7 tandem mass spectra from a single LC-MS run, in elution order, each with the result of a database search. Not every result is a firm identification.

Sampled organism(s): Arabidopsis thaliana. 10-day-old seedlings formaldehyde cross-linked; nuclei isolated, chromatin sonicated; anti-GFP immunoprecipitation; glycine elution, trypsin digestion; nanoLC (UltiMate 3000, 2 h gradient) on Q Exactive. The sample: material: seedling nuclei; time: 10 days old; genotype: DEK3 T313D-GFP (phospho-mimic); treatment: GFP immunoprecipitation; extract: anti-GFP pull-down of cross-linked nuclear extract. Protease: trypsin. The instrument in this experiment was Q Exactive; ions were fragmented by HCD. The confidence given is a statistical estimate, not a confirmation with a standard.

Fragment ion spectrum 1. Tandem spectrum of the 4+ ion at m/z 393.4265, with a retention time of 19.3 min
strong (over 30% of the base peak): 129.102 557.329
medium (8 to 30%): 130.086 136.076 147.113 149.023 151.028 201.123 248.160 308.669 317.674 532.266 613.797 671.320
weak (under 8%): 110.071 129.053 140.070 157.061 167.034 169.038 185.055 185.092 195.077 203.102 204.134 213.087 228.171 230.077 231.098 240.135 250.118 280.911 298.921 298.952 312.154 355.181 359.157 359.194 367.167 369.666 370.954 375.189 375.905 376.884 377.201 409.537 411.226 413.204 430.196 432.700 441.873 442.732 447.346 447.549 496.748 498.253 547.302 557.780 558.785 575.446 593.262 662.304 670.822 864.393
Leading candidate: DNN[+0.9840]YAKDDEKETK (fair) or DN[+0.9840]NYAKDDEKETK (speculative)
Localization is not certain.
Neutral mass: 1569.677 Da
What each peak is (first sequence): 129.102 is y(1)-18 | 130.086 is y(1)-17 | 136.076 is imm(Y) | 147.113 is y(1) | 230.077 is b(2) | 248.160 is y(2) | 308.669 is y(5)-18^2 | 317.674 is y(5)^2 | 355.181 is y(9)^3 | 359.157 is internal-KDD | 359.194 is y(3)-18 | 375.189 is y(6)^2 | 377.201 is y(3) | 409.537 is y(10)^3 | 430.196 is internal-AKDD | 432.700 is y(7)^2 | 496.748 is y(8)^2 | 532.266 is y(9)^2 | 613.797 is y(10)^2 | 662.304 is y(11)-18^2 | 864.393 is y(7)

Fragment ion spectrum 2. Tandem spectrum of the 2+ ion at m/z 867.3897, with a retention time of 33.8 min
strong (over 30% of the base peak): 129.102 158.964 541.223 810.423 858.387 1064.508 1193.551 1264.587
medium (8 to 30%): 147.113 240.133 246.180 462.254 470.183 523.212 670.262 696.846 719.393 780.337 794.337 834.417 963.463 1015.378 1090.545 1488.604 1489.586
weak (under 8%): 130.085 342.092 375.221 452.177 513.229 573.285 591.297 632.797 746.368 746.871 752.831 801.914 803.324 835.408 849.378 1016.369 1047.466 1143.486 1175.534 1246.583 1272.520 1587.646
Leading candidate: D[-18.0106]DEKAETEDKESEVK (tentative) or DD[-18.0106]EKAETEDKESEVK (tentative) or DDE[-18.0106]KAETEDKESEVK (speculative)
Localization is not certain.
Neutral mass: 1732.765 Da
What each peak is (first sequence): 129.102 is y(1)-18 | 130.085 is y(1)-17 | 147.113 is y(1) | 246.180 is y(2) | 342.092 is b(3) | 375.221 is y(3) | 452.177 is b(4)-18 | 462.254 is y(4) | 470.183 is b(4) | 513.229 is a(5) | 523.212 is b(5)-18 | 541.223 is b(5) | 573.285 is y(5)-18 | 591.297 is y(5) | 632.797 is y(11)^2 | 670.262 is b(6) | 696.846 is y(12)^2 | 719.393 is y(6) | 794.337 is b(14)^2 | 834.417 is y(7) | 858.387 is prec-18^2 | 963.463 is y(8) | 1015.378 is b(9) | 1064.508 is y(9) | 1143.486 is b(10) | 1175.534 is y(10)-18 | 1193.551 is y(10) | 1246.583 is y(11)-18 | 1264.587 is y(11) | 1272.520 is b(11) | 1488.604 is b(13) | 1587.646 is b(14)

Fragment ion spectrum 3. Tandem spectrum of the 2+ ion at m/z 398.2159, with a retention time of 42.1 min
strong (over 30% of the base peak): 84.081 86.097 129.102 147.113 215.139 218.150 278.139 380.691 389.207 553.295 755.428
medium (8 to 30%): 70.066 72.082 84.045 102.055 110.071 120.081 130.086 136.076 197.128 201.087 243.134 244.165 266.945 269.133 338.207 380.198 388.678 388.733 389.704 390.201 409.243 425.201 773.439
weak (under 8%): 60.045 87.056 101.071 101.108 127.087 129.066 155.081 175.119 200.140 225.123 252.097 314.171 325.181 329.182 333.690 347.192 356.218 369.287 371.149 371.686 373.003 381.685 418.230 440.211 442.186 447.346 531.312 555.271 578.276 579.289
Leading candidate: EILAEAK and a sodium ion in place of a proton (+21.982 Da), position not fixed by the fragments (good)
Neutral mass: 794.417 Da
What each peak is: 84.045 is imm(E-18) | 84.081 is imm(K-17) | 86.097 is imm(L/I) | 101.108 is imm(K) | 102.055 is a(1) | 129.102 is y(1)-18 | 130.086 is y(1)-17 | 147.113 is y(1) | 200.140 is y(2)-18 | 215.139 is a(2) | 218.150 is y(2) | 225.123 is b(2)-18 | 243.134 is b(2) | 325.181 is y(6)-17^2 | 333.690 is y(6)^2 | 338.207 is b(3)-18 | 356.218 is b(3) | 389.207 is prec-18^2 | 389.704 is prec-17^2 | 409.243 is b(4)-18 | 440.211 is y(4) | 553.295 is y(5) | 578.276 is b(5)

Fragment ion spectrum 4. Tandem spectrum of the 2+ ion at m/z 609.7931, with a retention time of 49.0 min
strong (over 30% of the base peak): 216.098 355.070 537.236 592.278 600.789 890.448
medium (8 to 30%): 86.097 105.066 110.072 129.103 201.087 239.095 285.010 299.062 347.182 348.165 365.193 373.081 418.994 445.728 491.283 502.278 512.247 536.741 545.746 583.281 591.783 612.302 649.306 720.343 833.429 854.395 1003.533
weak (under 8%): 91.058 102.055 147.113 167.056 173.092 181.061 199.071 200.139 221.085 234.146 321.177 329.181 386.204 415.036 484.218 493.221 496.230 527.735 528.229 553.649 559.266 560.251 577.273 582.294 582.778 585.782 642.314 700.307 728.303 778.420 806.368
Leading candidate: unidentified
Neutral mass: 1217.572 Da

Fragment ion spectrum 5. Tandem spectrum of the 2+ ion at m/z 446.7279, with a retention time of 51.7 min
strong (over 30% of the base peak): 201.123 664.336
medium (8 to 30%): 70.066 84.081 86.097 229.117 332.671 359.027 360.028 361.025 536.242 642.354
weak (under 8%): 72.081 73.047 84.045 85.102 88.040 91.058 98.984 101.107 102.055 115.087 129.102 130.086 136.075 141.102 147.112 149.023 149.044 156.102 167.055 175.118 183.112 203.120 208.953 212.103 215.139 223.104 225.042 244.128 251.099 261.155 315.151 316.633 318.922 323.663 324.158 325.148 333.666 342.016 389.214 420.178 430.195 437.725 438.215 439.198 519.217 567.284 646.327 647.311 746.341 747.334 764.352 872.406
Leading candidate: no peptide assigned
Neutral mass: 891.441 Da

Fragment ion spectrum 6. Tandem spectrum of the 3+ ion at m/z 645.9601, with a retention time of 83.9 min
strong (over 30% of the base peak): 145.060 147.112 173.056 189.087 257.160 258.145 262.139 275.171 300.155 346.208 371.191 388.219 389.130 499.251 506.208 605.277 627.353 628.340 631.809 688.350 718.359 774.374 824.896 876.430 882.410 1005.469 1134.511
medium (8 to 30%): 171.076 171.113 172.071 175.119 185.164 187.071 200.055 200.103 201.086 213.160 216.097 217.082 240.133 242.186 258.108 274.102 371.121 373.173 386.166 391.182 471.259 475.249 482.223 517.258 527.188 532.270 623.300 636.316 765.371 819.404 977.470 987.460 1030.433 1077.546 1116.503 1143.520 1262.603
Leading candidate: DGN[+0.9840]TGDIKEEGTLVDEDK (firm)
Bond coverage: 15 of 17
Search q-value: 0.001
Neutral mass: 1934.858 Da
What each peak is: 145.060 is a(2) | 147.112 is y(1) | 173.056 is b(2) | 185.164 is internal-LV-28 | 187.071 is internal-EG | 189.087 is internal-N[+0.9840]T-28 | 213.160 is internal-LV | 217.082 is internal-N[+0.9840]T | 240.133 is internal-KE-18 | 242.186 is internal-IK | 258.145 is internal-KE | 262.139 is y(2) | 274.102 is internal-GN[+0.9840]T | 371.121 is b(4)-18 | 373.173 is y(3)-18 | 389.130 is b(4) | 391.182 is y(3) | 506.208 is y(4) | 605.277 is y(5) | 623.300 is y(11)-17^2 | 631.809 is y(11)^2 | 688.350 is y(12)^2 | 718.359 is y(6) | 765.371 is y(14)-18^2 | 774.374 is y(14)^2 | 819.404 is y(7) | 824.896 is y(15)^2 | 876.430 is y(8) | 882.410 is y(16)^2 | 987.460 is y(9)-18 | 1005.469 is y(9) | 1116.503 is y(10)-18 | 1134.511 is y(10) | 1262.603 is y(11)

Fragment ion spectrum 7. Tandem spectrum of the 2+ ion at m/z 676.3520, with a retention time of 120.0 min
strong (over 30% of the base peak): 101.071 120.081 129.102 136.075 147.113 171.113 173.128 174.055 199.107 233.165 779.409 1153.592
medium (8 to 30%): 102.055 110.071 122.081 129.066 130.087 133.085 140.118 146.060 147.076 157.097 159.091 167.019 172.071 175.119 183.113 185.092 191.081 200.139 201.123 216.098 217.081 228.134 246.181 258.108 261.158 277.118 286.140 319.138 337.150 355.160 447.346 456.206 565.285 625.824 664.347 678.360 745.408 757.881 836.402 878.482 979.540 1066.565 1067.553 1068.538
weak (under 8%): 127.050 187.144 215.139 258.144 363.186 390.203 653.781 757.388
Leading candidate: TPSSTVTLGC[+45.9877]LVK (good)
Neutral mass: 1350.689 Da
What each peak is: 129.102 is y(1)-18 | 130.087 is y(1)-17 | 147.113 is y(1) | 171.113 is a(2) | 199.107 is b(2) | 246.181 is y(2) | 258.144 is a(3) | 286.140 is b(3) | 355.160 is b(4)-18 | 456.206 is b(5)-18 | 565.285 is y(5) | 625.824 is y(12)^2 | 678.360 is y(6) | 779.409 is y(7) | 878.482 is y(8) | 979.540 is y(9) | 1066.565 is y(10) | 1153.592 is y(11)